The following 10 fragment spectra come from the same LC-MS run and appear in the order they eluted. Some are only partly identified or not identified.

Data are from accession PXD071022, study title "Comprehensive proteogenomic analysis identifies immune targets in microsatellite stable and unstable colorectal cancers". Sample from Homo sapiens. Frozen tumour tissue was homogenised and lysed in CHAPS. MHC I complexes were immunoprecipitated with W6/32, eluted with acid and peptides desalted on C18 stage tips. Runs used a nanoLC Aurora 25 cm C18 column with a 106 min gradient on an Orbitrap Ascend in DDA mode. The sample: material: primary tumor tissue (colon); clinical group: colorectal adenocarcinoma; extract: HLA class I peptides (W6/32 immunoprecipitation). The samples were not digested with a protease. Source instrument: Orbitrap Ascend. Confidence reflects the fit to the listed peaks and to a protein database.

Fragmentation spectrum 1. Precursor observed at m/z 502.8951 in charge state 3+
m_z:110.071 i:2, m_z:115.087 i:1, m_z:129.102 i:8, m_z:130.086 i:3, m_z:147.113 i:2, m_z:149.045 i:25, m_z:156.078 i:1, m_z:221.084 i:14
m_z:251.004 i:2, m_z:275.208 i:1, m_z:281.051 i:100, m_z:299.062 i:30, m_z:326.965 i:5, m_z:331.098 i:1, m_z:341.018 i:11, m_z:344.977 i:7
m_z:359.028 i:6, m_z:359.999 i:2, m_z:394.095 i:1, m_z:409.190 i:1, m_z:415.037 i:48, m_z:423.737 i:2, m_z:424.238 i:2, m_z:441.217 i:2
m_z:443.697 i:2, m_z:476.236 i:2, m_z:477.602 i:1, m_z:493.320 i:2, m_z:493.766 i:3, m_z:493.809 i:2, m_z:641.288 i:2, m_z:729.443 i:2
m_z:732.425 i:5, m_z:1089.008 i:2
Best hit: none found
Neutral mass: 1505.663 Da

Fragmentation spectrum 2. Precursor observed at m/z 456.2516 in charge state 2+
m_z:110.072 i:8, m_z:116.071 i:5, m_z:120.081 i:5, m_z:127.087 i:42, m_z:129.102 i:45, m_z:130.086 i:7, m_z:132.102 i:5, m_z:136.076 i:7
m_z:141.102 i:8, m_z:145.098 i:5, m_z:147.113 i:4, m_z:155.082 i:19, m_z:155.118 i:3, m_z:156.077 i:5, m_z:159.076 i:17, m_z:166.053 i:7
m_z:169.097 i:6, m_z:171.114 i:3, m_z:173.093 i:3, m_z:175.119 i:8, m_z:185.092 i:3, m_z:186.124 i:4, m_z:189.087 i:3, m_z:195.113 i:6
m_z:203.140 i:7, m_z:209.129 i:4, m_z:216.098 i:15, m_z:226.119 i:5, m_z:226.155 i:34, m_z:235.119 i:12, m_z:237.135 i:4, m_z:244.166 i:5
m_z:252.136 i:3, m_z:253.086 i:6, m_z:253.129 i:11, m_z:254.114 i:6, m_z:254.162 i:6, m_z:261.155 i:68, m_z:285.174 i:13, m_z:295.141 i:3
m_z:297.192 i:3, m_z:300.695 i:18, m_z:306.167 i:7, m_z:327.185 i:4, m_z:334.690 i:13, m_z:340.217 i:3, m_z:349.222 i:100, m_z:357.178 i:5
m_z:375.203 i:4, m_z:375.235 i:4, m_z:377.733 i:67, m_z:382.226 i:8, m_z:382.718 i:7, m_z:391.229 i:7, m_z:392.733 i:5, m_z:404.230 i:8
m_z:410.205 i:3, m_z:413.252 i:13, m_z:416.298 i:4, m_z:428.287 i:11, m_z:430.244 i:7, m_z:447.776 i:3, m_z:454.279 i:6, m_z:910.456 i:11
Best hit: no reliable match
Neutral mass: 910.489 Da

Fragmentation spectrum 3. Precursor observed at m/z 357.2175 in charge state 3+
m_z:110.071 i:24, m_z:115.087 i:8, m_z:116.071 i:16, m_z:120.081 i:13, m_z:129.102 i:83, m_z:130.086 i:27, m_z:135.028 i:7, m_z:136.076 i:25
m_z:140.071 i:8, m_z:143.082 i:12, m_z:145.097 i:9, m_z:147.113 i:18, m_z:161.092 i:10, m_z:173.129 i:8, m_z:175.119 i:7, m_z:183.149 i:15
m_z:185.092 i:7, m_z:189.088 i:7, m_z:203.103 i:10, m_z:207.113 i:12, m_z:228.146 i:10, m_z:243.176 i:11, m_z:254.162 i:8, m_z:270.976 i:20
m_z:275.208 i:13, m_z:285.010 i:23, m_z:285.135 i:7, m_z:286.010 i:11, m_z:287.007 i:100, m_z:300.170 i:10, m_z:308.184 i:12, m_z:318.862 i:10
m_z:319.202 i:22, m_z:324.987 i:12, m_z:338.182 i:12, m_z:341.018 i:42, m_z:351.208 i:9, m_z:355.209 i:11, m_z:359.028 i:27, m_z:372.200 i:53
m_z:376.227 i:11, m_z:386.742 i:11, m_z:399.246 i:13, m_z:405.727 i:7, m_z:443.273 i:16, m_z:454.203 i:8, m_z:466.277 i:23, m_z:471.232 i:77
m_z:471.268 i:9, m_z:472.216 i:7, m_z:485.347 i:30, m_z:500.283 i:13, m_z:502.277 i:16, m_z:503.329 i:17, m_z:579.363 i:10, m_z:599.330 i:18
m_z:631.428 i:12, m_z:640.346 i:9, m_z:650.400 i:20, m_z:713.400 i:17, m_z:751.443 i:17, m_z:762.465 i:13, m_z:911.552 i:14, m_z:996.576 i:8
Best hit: not identified
Neutral mass: 1068.631 Da

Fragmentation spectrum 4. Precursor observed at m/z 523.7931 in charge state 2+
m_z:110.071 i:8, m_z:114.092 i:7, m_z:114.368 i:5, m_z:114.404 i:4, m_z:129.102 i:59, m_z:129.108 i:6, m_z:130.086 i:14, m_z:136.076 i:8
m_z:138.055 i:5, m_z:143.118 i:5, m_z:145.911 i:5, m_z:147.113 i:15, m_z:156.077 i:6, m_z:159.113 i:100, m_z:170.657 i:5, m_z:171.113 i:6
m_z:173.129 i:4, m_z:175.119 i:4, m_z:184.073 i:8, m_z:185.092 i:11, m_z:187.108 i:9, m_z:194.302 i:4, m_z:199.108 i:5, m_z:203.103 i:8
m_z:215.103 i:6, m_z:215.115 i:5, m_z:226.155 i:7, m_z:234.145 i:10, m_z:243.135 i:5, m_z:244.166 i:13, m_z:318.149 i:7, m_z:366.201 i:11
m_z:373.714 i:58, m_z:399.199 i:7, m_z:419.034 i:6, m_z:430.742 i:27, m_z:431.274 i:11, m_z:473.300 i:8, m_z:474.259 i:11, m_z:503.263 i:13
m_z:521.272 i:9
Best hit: no confident match
Neutral mass: 1045.572 Da

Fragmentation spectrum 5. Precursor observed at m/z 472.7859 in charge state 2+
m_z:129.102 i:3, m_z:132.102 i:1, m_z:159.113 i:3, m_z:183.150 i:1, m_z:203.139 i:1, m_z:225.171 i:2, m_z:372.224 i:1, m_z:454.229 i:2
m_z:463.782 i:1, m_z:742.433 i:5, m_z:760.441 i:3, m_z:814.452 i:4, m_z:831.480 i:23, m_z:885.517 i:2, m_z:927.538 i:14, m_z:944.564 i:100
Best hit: LARSGTRAL
How sure: 0.90
Modifications: none
Chemical formula: C39H73N15O12
Error: +1.0 ppm
Neutral mass: 943.557 Da
Matched peaks:
- 132.102: y1
- 203.139: y2
- 760.441: y7
- 831.480: y8
- 742.433: b7
- 814.452: y8-NH3
- 463.782: precursor-H2O^2
- 944.564: precursor

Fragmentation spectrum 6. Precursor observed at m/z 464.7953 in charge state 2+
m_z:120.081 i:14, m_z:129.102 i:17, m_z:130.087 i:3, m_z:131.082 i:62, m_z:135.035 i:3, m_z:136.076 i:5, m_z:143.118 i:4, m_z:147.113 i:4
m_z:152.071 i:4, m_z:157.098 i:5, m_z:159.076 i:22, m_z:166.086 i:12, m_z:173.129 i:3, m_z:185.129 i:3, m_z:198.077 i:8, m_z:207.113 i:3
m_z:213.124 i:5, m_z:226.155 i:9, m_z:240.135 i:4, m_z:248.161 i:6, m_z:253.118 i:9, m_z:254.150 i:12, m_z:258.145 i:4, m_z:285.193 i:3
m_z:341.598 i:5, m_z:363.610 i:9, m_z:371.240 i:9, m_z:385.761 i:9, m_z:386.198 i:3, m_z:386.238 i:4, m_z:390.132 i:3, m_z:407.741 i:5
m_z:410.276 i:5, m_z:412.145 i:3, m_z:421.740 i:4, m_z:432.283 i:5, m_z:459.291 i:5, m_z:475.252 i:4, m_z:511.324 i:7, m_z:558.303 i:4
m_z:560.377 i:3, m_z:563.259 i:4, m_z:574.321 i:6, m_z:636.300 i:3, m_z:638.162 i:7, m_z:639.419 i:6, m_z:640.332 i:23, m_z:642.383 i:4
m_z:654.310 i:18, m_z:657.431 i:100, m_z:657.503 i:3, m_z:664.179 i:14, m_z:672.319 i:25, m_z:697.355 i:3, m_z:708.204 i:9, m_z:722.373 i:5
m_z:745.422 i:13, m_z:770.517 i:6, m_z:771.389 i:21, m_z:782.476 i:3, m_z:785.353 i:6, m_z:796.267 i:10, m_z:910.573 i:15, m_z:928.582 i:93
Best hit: GTLPKALTK
How sure: 0.80
Not ruled out: GTIPKLTAK - 0.15
Another sequence also explains some of the peaks.
Neutral mass: 927.576 Da
Matched peaks for the first candidate:
- 147.113: y1
- 248.161: y2
- 432.283: y4
- 560.377: y5
- 657.431: y6
- 770.517: y7
- 385.761: y7^2
- 159.076: b2
- 782.476: b8
- 129.102: y1-H2O
- 130.087: y1-NH3
- 639.419: y6-H2O
- 254.150: b3-H2O
- 131.082: a2
- 928.582: precursor
- 410.276: int(LPKA)
- 511.324: int(PKALT)

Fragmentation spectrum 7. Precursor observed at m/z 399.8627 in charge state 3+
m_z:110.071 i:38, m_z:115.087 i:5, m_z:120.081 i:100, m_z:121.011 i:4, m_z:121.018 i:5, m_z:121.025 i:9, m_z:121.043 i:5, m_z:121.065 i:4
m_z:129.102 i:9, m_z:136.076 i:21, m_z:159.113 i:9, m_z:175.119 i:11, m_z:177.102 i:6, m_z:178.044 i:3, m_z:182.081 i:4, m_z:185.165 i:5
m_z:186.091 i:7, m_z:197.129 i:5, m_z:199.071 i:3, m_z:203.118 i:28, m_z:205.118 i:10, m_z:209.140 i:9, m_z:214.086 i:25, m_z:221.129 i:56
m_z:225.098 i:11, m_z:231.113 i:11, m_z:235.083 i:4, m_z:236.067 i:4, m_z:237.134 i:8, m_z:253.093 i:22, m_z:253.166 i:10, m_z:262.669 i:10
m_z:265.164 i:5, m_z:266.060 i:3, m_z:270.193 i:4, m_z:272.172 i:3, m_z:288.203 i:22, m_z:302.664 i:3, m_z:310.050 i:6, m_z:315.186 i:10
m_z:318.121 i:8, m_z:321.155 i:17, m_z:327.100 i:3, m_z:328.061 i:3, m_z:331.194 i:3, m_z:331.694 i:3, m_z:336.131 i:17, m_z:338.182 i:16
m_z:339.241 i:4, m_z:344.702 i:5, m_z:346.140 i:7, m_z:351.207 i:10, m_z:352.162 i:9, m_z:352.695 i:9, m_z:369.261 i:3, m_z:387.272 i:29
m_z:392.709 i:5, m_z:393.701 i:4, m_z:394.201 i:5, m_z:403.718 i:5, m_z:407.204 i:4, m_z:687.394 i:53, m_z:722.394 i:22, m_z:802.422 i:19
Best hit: unknown
Neutral mass: 1196.566 Da

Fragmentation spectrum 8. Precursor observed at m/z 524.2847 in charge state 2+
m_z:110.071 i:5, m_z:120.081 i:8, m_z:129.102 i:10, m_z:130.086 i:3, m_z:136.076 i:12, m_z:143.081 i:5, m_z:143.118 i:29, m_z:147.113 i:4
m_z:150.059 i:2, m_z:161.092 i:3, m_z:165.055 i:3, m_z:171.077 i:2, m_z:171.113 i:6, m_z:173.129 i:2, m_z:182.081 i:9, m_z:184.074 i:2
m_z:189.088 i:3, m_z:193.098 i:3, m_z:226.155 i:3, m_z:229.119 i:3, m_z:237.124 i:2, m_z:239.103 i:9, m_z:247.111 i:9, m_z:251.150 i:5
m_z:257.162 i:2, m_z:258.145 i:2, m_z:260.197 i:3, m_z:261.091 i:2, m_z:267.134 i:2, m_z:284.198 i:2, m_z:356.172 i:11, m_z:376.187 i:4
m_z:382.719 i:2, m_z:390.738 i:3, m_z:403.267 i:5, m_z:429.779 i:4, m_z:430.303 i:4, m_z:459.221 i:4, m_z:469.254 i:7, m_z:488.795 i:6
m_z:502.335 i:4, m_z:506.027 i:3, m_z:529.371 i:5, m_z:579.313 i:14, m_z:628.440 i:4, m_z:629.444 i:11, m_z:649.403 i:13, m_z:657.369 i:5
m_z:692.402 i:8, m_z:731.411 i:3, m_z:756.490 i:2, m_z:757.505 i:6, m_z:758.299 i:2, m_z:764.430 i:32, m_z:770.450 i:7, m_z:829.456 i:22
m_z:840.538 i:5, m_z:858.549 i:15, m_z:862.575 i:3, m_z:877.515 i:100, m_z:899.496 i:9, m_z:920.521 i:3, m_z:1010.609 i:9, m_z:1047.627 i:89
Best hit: FAHLPKSTF
How sure: 0.65
Neutral mass: 1046.555 Da
Matched peaks:
- 267.134: y2
- 579.313: y5
- 692.402: y6
- 829.456: y7
- 356.172: b3
- 469.254: b4
- 110.071: imm. H
- 120.081: imm. F
Further peaks fit a co-eluting peptide: AVLDFVKQK/2 at m/z 524.31, with y1 147.113, b2 171.113, b3 284.198, y3 403.267, y4 502.335, y5 649.403, y6 764.430, y7 877.515

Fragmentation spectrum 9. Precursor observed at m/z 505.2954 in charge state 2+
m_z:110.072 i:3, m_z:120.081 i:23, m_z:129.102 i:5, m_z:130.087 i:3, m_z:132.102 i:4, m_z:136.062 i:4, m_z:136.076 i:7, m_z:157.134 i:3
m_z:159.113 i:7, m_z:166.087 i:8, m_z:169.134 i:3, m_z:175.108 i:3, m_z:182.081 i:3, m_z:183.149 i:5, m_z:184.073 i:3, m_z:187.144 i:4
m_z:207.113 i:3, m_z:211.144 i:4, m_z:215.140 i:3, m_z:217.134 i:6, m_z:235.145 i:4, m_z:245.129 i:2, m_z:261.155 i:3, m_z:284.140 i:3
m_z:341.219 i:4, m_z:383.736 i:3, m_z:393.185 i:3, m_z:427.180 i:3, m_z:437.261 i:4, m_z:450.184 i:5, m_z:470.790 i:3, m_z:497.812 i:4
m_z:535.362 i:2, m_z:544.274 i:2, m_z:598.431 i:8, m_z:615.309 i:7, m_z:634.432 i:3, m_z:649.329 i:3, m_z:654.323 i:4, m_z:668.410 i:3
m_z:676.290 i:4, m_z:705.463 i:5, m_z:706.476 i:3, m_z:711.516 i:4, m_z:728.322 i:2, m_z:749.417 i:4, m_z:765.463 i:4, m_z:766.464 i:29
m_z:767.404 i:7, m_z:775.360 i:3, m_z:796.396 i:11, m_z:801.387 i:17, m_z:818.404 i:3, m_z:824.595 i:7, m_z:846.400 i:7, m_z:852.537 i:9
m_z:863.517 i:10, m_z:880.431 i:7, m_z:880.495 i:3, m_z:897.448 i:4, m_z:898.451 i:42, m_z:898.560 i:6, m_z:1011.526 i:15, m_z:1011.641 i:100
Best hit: no peptide assigned
Neutral mass: 1008.576 Da

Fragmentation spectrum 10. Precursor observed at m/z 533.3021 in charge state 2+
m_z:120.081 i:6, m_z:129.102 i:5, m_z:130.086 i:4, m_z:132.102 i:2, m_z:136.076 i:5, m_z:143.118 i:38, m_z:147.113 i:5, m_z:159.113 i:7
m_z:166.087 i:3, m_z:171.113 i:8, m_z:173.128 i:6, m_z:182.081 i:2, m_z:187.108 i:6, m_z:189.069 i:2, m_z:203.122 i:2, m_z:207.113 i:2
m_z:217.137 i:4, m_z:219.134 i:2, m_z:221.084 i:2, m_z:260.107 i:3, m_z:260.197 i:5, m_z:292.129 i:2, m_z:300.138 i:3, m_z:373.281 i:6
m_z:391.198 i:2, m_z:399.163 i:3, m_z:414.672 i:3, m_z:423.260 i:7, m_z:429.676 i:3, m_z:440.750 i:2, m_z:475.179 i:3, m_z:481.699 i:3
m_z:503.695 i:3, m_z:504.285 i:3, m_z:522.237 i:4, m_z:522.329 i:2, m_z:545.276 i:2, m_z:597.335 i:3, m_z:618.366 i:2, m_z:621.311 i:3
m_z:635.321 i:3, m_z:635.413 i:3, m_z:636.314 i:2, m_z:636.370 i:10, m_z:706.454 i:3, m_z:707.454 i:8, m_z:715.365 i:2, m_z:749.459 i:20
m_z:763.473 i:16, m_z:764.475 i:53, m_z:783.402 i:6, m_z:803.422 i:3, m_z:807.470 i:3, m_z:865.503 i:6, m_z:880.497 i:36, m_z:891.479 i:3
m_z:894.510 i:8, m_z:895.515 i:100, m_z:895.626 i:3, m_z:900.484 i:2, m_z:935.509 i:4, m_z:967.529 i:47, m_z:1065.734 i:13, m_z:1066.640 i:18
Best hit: none found
Neutral mass: 1064.590 Da
Some peaks fit a peptide that may have been co-isolated: VSMLNVYLK/2 at m/z 533.80, with y1 147.113, b2 187.108, y2 260.197, y3 423.260, y4 522.329, b5 545.276, y5 636.370, y6 749.459, y7 880.497, y8 967.529